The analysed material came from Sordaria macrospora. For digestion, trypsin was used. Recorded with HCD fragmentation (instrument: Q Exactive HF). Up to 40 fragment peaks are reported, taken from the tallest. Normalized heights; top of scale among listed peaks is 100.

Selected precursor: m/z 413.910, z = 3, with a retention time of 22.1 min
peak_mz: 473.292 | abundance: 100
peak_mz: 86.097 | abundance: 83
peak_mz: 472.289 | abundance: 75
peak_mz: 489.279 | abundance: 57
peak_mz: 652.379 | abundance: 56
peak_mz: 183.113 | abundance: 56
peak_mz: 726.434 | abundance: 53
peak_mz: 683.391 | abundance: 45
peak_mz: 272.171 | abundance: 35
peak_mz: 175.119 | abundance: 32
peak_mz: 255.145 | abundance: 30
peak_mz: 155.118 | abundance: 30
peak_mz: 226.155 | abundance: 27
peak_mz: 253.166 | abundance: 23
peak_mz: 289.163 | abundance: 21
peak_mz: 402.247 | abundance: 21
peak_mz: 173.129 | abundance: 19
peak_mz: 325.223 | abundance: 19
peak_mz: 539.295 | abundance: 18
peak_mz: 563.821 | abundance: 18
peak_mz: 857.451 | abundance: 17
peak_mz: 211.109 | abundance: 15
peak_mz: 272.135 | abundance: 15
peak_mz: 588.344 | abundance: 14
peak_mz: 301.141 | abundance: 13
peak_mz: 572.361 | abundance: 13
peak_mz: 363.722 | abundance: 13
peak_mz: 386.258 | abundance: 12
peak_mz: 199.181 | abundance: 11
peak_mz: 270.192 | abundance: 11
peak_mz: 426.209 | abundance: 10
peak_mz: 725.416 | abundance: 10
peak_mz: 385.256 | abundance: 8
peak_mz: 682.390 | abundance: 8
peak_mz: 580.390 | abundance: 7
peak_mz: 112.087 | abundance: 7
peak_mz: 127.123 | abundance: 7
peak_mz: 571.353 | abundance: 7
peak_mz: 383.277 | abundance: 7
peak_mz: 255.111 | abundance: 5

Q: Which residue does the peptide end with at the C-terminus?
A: R (arginine).

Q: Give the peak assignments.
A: 86.10: immonium L/I | 489.28: y4+ | 652.38: b6+ | 175.12: y1+ | 289.16: y2+ | 402.25: y3+ | 563.82: y10++ | 857.45: y8+ | 272.14: y2-NH3+ | 588.34: y5+ | 199.18: a2+ | 426.21: internal RPGD | 112.09: immonium R-NH3 | 383.28: b3+

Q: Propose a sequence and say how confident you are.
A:
* ILRPGDVSINR (confident, 98%)

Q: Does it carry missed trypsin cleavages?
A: Zero.

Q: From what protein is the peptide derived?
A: Cupin type-2 domain-containing protein (SMACR_00526, A0A8S9A5J4), residues 128 to 138.

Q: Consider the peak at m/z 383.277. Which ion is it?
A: The peak at m/z 383.277 is the ion b3+, which here means the first 3 residues (ILR), charge 1+.

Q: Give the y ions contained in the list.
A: y1, y2, y3, y4, y5, y8 and y10.